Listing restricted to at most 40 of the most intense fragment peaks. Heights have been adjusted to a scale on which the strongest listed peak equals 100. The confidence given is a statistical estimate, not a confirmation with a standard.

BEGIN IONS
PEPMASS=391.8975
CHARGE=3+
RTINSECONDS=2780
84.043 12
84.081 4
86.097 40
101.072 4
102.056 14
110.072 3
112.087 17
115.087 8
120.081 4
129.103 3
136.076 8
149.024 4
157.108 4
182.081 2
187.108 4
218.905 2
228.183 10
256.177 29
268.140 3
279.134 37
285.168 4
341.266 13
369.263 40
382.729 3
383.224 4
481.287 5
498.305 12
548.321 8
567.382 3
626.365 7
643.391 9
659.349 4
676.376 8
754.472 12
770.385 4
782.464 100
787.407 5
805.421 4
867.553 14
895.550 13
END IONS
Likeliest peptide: RVIEQRIPY [99%]
PTMs: none
Molecular formula: C53H88N16O14
Error: +3.5 ppm
Explained intensity: 88%
Bonds covered: 7 of 8
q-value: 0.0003
Organism: Homo sapiens
Precursor neutral mass: 1172.671 Da
Annotated peaks: 182.081 y1, 279.134 y2, 548.321 y4, 676.376 y5, 805.421 y6, 256.177 b2, 369.263 b3, 498.305 b4, 626.365 b5, 782.464 b6, 895.550 b7, 659.349 y5-NH3, 787.407 y6-H2O, 120.081 b2-NH3^2+, 382.729 b6-H2O^2+, 383.224 b6-NH3^2+, 228.183 a2, 341.266 a3, 754.472 a6, 867.553 a7, 285.168 int(QR), 84.043 immonium E-H2O, 86.097 immonium L/I, 101.072 immonium Q, 102.056 immonium E, 112.087 immonium R-NH3, 136.076 immonium Y

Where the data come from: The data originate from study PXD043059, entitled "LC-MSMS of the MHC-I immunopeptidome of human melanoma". Organism: Homo sapiens. Proteolytic digestion was not part of the sample preparation. Recorded on orbitrap.